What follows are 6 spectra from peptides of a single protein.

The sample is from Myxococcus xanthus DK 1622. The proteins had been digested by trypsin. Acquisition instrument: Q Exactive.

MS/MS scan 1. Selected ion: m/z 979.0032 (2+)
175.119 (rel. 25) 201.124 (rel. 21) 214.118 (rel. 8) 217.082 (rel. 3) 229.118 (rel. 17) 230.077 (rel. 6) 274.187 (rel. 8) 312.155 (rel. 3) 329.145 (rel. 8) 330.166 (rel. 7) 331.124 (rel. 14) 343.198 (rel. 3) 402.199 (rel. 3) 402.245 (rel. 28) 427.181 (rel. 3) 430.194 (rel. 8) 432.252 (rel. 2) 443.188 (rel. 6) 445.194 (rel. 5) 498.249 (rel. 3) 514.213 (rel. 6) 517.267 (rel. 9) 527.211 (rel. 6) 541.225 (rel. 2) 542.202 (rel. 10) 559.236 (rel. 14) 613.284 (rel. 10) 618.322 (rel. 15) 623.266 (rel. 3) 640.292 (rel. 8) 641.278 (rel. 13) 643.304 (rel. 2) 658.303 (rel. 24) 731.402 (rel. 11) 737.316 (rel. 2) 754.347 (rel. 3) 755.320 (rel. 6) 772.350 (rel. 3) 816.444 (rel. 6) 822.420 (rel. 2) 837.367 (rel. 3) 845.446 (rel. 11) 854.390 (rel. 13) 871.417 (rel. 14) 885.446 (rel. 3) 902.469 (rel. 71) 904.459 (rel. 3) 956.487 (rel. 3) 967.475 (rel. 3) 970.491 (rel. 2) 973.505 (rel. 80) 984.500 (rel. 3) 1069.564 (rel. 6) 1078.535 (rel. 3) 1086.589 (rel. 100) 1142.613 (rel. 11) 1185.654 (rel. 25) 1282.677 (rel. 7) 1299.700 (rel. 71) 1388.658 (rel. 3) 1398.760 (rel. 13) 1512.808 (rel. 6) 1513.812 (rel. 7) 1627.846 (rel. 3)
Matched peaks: 175.119: y1, 201.124: a2, 214.118: internal NV, 217.082: internal TD, 229.118: b2, 230.077: internal DN, 274.187: y2, 312.155: b3-H2O, 329.145: internal DNV, 330.166: b3, 331.124: internal TDN, 402.245: y3, 427.181: b4-H2O, 430.194: internal TDNV, 443.188: internal DNVN, 445.194: b4, 517.267: y4, 541.225: b5-H2O, 542.202: b5-NH3, 559.236: b5, 618.322: y5, 640.292: b6-H2O, 641.278: b6-NH3, 658.303: b6, 731.402: y6, 755.320: b7-NH3, 772.350: b7, 845.446: y7, 854.390: b8-NH3, 871.417: b8, 885.446: y8-NH3, 902.469: y8, 956.487: y9-NH3, 967.475: b9-NH3, 970.491: p-NH3²⁺, 973.505: y9, 984.500: b9, 1069.564: y10-NH3, 1086.589: y10, 1185.654: y11, 1282.677: y12-NH3, 1299.700: y12, 1398.760: y13, 1512.808: y14, 1513.812: y14 iso1, 1627.846: y15
First choice: DLTDNVNVLAGNLTDQVR
Probability: 99%
Next best: n/a

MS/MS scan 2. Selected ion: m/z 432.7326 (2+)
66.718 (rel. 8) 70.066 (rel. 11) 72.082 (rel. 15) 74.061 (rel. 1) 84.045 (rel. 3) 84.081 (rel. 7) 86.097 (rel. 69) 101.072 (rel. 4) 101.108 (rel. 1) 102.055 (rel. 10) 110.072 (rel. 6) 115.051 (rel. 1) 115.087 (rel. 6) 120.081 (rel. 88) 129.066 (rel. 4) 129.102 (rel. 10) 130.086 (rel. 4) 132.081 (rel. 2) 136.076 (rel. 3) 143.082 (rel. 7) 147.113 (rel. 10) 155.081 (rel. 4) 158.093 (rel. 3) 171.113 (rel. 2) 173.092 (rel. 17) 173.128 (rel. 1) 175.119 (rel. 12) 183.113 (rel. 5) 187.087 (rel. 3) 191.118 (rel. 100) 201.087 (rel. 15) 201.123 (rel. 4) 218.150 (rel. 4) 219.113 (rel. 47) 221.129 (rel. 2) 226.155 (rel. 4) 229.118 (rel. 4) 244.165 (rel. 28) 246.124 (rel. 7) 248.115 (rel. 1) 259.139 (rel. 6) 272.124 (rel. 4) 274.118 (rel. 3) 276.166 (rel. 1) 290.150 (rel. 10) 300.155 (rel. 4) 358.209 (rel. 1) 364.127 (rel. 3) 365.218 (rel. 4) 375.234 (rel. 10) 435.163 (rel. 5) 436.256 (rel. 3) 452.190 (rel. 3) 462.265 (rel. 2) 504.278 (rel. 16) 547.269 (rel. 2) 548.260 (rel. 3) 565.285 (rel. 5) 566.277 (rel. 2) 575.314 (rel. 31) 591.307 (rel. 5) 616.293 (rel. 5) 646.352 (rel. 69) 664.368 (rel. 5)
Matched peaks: 72.082: V immonium, 74.061: T immonium, 84.045: E-H2O immonium, 102.055: E immonium, 115.087: internal AA-CO, 120.081: F immonium, 143.082: internal AA, 158.093: y1-NH3, 173.092: internal AE-CO, 173.128: internal VT-CO, 175.119: y1, 183.113: internal VT-H2O, 191.118: a2, 201.087: internal AE, 201.123: internal VT, 219.113: b2, 229.118: internal EV, 259.139: y2-NH3, 272.124: internal AAE, 276.166: y2, 290.150: b3, 300.155: internal AEV, 358.209: y3-NH3, 375.234: y3, 504.278: y4, 575.314: y5, 646.352: y6
First choice: AFAAEVTR
Probability: 99%
Next best: n/a

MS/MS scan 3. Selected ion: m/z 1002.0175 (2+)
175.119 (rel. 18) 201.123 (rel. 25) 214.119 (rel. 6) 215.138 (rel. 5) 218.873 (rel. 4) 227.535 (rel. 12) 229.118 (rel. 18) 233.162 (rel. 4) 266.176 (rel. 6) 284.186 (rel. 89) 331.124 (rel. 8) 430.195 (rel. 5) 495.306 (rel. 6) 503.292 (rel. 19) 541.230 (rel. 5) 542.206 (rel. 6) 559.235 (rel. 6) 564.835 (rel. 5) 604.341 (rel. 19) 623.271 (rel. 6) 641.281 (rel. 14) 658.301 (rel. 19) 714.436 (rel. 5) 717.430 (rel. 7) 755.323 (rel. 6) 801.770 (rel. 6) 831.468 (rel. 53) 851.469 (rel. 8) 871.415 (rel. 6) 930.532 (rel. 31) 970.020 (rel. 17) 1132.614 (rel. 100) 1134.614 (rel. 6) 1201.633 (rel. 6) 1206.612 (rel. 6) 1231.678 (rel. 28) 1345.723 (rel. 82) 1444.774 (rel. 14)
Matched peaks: 175.119: y1, 201.123: a2, 214.119: internal NV, 215.138: internal LT, 229.118: b2, 331.124: internal TDN, 430.195: internal TDNV, 503.292: y4, 541.230: b5-H2O, 542.206: b5-NH3, 559.235: b5, 604.341: y5, 641.281: b6-NH3, 658.301: b6, 717.430: y6, 755.323: b7-NH3, 831.468: y7, 871.415: b8, 930.532: y8, 1132.614: y10, 1231.678: y11, 1345.723: y12
First choice: DLTDNVNVMAVNLTTQVR
Probability: 99%
Next best: n/a

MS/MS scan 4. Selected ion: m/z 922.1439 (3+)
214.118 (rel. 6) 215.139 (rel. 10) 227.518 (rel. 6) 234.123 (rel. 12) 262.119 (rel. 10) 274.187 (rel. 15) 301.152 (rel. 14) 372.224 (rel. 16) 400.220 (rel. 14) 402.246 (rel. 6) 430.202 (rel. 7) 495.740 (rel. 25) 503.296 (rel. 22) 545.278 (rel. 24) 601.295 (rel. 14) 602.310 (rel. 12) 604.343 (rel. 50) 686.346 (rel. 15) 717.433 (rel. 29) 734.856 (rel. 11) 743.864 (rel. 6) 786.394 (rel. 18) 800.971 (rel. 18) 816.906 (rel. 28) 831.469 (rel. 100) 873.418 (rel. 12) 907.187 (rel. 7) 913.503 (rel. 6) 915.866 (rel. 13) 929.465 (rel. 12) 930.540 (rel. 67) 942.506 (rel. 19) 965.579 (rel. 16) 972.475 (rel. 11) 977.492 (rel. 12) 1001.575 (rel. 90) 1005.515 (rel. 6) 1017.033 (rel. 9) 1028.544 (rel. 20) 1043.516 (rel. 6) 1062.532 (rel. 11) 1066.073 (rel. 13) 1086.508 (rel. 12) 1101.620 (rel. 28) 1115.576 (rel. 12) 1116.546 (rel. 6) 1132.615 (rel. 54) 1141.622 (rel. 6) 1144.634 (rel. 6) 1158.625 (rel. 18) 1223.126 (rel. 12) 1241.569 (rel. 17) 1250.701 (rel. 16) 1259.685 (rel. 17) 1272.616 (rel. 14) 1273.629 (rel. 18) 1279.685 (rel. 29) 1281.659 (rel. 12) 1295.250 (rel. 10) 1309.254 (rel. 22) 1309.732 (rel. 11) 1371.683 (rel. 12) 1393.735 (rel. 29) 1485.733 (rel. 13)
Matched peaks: 214.118: internal NV, 215.139: internal LT, 234.123: internal NF-CO, 262.119: internal NF, 274.187: y2, 301.152: b4, 372.224: a5, 400.220: b5, 402.246: y3, 503.296: y4, 604.343: y5, 686.346: b13²⁺, 717.433: y6, 734.856: b14-NH3²⁺, 816.906: b15²⁺, 831.469: y7, 873.418: b16-H2O²⁺, 913.503: y8-NH3, 930.540: y8, 942.506: b9, 1001.575: y9, 1132.615: y10, 1272.616: b12, 1273.629: b12 iso1, 1279.685: y11, 1371.683: b13, 1393.735: y12, 1485.733: b14
First choice: GVSGVWKDLTDNVNFMAVNLTTQVR
Probability: 99%
Next best: n/a

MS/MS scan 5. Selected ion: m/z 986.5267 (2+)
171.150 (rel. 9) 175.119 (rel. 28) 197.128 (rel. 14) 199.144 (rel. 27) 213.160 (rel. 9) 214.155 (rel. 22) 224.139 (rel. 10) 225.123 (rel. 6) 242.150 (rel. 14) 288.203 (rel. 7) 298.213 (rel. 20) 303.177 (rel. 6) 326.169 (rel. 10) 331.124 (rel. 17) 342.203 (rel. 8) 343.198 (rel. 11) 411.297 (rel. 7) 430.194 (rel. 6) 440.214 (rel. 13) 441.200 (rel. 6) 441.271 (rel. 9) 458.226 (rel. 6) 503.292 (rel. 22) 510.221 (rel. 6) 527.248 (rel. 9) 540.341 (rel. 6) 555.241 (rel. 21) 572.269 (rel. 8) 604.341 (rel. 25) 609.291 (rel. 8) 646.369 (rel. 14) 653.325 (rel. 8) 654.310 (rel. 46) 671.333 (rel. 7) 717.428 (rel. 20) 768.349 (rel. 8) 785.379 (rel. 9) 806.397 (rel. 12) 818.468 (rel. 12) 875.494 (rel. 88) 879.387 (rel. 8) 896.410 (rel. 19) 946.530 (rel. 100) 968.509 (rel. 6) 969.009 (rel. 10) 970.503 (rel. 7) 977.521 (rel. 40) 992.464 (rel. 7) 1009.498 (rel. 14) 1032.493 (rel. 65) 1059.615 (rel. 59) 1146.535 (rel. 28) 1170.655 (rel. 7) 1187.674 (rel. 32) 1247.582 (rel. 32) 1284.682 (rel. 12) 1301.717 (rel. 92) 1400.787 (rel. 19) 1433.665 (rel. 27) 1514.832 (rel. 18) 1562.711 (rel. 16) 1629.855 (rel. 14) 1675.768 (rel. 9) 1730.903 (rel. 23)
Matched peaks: 175.119: y1, 214.155: a2, 224.139: b2-H2O, 225.123: b2-NH3, 242.150: b2, 288.203: y2, 326.169: b3-NH3, 331.124: internal TDN, 343.198: b3, 430.194: internal TDNV, 440.214: b4-H2O, 441.200: b4-NH3, 458.226: b4, 503.292: y4, 555.241: b5-NH3, 572.269: b5, 604.341: y5, 653.325: b6-H2O, 654.310: b6-NH3, 671.333: b6, 717.428: y6, 768.349: b7-NH3, 785.379: b7, 818.468: y7, 875.494: y8, 896.410: b8-NH3, 946.530: y9, 977.521: p-H2O²⁺, 1009.498: b9-NH3, 1059.615: y10, 1170.655: y11-NH3, 1187.674: y11, 1284.682: y12-NH3, 1301.717: y12, 1400.787: y13, 1514.832: y14, 1629.855: y15, 1730.903: y16
First choice: QLTDNVNQLAGTLTSQLR
Probability: 99%
Next best: n/a
Further peaks fit a co-eluting peptide: VVVLEWTNPEC[+57.0215]PFVQR (2+), giving 199.144: b2, 298.213: b3, 303.177: y2, 411.297: b4, 540.341: b5, 646.369: y5, 806.397: y6, 1032.493: y8, 1146.535: y9, 1247.582: y10, 1433.665: y11, 1562.711: y12

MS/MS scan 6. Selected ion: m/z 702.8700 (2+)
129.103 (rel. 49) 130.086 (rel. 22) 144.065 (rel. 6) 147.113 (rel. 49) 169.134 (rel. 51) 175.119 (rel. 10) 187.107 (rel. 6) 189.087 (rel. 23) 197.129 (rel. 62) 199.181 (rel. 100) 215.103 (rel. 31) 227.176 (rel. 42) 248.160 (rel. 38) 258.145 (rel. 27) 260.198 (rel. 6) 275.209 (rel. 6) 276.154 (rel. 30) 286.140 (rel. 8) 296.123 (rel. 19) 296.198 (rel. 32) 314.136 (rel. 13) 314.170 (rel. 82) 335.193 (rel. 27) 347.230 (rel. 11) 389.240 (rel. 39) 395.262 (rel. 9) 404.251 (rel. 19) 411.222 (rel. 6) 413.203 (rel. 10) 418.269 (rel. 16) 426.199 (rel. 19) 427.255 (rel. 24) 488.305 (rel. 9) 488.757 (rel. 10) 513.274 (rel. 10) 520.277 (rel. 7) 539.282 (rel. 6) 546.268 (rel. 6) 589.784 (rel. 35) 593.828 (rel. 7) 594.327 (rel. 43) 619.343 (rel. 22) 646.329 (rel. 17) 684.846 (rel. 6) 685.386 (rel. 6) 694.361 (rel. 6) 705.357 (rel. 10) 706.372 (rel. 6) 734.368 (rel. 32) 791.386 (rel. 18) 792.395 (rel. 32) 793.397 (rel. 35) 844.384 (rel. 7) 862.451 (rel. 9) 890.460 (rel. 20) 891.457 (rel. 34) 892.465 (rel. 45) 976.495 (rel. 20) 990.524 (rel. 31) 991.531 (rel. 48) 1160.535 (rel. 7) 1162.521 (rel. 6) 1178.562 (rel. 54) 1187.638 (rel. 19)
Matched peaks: 129.103: y1-H2O, 130.086: y1-NH3, 147.113: y1, 199.181: a2, 227.176: b2, 248.160: y2, 296.198: b3-H2O, 335.193: y3, 411.222: b4-H2O, 413.203: b8-H2O²⁺, 488.757: y9²⁺, 546.268: y10²⁺, 589.784: y11²⁺, 619.343: y6, 646.329: y12²⁺, 694.361: p-NH3²⁺, 734.368: y7, 862.451: y8, 976.495: y9, 1178.562: y11
First choice: LLSDNKDGNLSTK
Probability: 99%
Next best: n/a

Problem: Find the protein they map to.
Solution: histidine kinase (MXAN_6735, Q1CXM1).